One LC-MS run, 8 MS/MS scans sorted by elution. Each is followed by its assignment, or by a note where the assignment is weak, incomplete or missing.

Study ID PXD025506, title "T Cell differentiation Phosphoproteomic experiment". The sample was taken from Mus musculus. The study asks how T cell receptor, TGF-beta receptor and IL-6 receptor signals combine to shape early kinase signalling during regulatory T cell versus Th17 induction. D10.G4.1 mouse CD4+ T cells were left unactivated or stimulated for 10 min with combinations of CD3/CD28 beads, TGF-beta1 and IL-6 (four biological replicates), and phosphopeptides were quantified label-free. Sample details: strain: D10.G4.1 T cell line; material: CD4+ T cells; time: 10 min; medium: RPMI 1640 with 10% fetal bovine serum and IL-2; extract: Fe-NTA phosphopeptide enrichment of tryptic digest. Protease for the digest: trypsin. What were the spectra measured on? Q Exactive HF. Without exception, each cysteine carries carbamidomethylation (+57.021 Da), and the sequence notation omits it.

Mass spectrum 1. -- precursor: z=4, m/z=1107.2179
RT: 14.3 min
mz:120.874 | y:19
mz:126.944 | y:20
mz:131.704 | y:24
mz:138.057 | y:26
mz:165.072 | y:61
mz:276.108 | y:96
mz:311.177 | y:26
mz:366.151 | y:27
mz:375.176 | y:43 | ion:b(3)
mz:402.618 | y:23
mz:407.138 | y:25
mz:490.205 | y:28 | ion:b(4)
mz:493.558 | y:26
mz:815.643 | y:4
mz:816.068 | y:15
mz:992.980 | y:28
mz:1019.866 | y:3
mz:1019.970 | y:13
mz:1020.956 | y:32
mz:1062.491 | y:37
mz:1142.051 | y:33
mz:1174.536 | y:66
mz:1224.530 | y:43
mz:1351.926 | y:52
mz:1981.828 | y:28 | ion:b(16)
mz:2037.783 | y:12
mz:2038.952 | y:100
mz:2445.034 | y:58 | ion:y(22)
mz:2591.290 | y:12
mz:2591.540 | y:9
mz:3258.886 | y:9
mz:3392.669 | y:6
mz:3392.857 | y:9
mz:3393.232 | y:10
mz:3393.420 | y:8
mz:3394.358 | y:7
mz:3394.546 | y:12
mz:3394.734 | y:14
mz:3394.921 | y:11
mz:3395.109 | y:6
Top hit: M(+15.99)QVDQEEPHTEEQQQQPQTPAENKAESEEM(+15.99)ETSQAGS(+79.97)K, 25%; M(+15.99)QVDQEEPHTEEQQQQPQTPAENKAESEEM(+15.99)ETS(+79.97)QAGSK, 10%; M(+15.99)QVDQEEPHTEEQQQQPQT(+79.97)PAENKAESEEM(+15.99)ETSQAGSK, 10%; M(+15.99)QVDQEEPHTEEQQQQPQTPAENKAESEEM(+15.99)ET(+79.97)SQAGSK, 5%

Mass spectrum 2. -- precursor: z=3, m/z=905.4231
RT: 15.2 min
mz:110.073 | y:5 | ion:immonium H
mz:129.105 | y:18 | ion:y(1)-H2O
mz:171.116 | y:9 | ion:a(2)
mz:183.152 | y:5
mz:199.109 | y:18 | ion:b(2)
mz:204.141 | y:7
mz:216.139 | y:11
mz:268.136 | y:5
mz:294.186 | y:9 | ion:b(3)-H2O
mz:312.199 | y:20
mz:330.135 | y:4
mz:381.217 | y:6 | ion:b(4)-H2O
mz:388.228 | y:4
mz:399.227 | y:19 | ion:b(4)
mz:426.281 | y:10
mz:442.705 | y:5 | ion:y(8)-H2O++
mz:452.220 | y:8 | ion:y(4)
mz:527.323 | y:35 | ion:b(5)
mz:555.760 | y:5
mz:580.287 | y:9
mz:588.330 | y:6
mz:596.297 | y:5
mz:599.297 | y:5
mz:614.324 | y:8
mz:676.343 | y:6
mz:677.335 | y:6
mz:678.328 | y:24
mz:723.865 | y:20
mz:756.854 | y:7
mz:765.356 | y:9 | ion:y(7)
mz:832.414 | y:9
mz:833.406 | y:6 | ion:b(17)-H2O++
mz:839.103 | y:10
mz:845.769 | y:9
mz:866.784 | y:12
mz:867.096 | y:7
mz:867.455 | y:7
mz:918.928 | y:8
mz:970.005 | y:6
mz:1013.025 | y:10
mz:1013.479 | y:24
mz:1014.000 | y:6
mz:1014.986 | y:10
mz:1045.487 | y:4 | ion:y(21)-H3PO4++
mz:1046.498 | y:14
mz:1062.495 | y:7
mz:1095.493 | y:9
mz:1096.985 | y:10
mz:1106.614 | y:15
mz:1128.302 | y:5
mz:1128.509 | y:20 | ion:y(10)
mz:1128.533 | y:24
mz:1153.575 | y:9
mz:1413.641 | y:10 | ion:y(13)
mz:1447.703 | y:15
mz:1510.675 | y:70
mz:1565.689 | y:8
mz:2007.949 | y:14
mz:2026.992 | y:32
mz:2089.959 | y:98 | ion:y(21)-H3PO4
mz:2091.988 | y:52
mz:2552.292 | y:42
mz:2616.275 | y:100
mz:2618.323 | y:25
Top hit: TPISKPGVGEAS(+79.97)PPSTPEHSPETM(+15.99)GK, 90%

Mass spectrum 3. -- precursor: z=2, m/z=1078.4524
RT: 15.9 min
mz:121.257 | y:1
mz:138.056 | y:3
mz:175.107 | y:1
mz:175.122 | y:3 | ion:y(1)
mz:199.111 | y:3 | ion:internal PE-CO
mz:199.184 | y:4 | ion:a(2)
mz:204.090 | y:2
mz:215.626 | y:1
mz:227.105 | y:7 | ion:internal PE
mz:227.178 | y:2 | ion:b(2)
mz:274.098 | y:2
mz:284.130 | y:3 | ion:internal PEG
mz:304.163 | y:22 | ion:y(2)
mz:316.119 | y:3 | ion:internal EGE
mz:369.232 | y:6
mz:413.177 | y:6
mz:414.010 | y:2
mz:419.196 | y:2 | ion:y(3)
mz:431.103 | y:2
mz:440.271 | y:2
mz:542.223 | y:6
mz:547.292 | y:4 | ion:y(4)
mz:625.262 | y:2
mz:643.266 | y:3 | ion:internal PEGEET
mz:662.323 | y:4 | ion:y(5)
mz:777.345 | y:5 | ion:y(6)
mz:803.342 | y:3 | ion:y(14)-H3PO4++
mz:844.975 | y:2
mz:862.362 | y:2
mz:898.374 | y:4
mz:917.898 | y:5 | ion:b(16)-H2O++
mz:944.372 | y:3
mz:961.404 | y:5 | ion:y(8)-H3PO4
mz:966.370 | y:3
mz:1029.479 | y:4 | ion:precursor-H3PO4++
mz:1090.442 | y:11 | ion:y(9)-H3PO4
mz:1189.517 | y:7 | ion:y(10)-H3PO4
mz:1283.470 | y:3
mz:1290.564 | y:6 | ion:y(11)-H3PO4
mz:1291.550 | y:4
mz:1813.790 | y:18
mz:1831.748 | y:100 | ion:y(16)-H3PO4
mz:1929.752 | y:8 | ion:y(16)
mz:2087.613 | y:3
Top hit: LLPEGEETVES(+79.97)DDDKDER, 99%

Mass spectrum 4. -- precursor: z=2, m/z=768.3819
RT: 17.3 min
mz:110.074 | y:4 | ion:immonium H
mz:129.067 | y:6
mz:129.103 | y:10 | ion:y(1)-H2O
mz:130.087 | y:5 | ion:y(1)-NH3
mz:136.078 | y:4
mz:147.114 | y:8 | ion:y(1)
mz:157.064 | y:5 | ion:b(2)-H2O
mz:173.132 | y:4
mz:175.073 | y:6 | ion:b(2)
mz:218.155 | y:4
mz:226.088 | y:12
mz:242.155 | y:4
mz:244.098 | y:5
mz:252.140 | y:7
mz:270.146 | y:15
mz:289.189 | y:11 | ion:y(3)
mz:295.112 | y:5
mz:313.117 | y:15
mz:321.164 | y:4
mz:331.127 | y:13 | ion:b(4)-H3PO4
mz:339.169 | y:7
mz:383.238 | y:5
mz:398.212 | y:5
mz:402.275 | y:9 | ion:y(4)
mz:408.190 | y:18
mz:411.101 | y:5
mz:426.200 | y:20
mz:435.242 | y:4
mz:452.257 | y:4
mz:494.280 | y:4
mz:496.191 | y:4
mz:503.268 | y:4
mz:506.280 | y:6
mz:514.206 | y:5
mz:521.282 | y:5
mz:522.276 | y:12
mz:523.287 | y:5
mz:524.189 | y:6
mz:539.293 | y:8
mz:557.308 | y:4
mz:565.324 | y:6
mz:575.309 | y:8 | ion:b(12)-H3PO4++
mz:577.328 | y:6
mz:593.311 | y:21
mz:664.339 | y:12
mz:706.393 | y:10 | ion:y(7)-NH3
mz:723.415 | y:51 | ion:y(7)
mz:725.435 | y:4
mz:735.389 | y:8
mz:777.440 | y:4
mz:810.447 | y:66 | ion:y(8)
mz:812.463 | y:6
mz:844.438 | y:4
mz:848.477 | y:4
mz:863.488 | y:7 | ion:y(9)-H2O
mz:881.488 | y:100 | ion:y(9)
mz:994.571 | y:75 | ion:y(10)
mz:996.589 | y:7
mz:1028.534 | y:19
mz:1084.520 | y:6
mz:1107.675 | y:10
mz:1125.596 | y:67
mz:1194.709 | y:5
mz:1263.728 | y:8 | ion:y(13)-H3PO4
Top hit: SSS(+79.97)SLLASPSHIAAK, 35%; S(+79.97)SSSLLASPSHIAAK, 30%; SS(+79.97)SSLLASPSHIAAK, 15%; SSSS(+79.97)LLASPSHIAAK, 15%

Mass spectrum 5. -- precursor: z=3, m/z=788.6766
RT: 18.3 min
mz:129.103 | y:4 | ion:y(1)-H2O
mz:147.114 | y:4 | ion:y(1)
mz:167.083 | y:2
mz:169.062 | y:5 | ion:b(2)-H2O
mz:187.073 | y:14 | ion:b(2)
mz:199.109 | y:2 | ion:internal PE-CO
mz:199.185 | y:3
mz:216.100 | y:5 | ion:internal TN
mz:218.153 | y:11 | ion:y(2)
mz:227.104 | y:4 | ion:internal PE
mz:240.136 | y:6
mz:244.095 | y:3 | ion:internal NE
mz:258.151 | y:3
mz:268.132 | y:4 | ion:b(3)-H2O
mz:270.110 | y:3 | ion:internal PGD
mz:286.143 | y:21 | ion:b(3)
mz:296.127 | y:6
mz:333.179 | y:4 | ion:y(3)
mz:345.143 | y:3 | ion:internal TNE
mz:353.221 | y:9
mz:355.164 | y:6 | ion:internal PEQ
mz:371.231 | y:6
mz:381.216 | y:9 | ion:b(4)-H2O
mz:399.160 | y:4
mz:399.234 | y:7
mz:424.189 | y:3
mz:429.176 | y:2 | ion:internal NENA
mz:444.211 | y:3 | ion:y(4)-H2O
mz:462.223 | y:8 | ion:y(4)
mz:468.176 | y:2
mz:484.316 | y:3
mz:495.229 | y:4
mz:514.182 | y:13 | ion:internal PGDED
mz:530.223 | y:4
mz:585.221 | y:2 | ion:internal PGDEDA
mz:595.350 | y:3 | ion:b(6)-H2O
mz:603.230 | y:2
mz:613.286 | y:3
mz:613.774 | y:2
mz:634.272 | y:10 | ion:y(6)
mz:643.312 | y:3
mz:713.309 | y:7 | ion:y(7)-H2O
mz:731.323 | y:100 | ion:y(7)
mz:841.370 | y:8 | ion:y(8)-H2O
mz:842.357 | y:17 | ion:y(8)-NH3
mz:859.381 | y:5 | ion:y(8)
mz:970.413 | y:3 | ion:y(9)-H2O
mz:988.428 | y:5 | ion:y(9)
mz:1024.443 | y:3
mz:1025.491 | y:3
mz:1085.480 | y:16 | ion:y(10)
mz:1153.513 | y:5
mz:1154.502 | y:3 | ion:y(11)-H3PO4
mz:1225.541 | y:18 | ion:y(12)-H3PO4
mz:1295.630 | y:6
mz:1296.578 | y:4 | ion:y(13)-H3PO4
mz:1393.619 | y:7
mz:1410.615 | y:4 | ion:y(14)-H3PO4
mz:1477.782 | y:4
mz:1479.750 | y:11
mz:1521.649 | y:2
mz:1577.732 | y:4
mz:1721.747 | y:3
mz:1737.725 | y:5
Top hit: EGVILTNENAAS(+79.97)PEQPGDEDAK, 90%

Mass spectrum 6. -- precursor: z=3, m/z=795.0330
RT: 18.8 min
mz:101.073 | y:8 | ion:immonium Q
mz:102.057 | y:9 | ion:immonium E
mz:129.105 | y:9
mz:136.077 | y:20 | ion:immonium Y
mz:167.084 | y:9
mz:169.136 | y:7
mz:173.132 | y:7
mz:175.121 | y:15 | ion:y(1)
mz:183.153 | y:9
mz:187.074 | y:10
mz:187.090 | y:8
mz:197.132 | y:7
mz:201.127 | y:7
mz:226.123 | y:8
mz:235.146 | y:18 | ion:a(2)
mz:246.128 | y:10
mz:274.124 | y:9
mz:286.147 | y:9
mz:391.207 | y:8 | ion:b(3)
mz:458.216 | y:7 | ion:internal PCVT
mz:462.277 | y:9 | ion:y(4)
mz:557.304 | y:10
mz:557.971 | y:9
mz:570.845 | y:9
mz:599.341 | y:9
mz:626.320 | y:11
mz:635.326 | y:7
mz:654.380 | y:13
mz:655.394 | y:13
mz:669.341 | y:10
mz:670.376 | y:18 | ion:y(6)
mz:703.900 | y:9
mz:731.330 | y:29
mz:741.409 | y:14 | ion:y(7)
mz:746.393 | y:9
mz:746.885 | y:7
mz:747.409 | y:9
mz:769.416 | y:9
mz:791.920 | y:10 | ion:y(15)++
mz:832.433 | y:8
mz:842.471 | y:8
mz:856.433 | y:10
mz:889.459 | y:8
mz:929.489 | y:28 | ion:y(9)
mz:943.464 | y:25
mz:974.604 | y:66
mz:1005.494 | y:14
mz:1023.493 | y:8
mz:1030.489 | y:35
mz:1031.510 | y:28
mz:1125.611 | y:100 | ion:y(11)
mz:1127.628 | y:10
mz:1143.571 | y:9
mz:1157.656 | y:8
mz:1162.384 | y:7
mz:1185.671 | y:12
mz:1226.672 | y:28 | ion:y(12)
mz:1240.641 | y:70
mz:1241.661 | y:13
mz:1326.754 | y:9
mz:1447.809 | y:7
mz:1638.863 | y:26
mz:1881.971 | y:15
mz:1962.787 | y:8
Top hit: YVQENS(+79.97)PCVTPVSTAAHSLSR, 90%

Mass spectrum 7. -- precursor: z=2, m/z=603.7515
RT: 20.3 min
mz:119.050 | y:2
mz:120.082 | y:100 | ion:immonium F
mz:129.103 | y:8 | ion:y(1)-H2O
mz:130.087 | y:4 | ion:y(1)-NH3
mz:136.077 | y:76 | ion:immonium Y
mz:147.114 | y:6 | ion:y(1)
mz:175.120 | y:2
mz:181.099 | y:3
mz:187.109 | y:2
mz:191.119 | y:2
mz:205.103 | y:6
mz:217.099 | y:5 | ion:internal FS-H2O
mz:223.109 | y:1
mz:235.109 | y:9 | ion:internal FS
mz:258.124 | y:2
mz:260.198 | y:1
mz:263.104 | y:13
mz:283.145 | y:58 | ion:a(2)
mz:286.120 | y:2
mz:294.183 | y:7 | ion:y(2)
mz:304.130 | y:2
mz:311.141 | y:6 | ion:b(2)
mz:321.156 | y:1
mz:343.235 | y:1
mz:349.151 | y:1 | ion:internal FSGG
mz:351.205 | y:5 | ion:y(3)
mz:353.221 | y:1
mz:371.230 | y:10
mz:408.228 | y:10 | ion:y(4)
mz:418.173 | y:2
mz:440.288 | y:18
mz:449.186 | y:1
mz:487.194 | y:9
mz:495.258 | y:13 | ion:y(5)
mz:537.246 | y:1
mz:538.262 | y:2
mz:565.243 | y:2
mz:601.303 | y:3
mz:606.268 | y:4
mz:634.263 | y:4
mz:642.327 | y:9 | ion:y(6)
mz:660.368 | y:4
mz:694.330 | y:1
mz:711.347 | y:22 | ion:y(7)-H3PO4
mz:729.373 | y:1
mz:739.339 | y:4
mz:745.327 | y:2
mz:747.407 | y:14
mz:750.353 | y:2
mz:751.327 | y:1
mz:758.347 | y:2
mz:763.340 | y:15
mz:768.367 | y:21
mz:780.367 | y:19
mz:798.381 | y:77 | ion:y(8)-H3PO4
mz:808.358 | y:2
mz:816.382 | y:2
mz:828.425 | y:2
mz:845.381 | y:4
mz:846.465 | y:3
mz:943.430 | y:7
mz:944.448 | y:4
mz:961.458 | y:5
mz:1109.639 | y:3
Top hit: FYSS(+79.97)FSGGFK, 60%; FYS(+79.97)SFSGGFK, 35%

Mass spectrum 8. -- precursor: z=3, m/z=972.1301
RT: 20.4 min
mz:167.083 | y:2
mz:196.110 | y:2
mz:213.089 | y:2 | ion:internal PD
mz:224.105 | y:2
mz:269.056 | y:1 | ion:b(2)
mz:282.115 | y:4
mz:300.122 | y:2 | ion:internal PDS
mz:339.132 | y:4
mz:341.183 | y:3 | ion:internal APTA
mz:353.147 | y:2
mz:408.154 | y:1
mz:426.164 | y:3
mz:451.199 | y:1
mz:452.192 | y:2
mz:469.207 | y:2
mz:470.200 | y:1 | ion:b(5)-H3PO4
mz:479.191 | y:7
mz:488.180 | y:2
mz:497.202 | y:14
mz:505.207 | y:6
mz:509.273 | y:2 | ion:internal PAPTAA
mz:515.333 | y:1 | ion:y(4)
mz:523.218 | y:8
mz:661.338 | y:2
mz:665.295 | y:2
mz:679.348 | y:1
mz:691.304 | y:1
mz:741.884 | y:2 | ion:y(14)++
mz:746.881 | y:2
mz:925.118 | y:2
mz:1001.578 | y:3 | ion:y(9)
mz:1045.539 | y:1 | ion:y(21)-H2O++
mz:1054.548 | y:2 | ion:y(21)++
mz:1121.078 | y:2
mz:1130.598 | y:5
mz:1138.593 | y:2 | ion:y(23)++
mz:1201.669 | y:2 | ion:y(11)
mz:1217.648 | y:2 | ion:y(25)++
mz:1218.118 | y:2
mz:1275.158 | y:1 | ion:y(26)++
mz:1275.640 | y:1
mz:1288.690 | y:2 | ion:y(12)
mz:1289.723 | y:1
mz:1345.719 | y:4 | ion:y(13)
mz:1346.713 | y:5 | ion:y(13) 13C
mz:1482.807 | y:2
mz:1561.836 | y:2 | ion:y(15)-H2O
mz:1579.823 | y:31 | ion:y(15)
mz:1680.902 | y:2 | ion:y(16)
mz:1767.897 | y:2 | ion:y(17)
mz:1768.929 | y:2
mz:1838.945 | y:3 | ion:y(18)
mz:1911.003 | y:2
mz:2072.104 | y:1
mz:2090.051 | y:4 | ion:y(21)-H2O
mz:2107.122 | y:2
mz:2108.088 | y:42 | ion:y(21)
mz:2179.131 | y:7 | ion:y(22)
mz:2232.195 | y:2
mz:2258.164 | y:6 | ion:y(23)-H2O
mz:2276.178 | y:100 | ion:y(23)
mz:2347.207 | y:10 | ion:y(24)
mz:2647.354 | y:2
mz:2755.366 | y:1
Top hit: TS(+79.97)PDSAPAPTAASTPHGSAESTANLLLNR, 90%; T(+79.97)SPDSAPAPTAASTPHGSAESTANLLLNR, 5%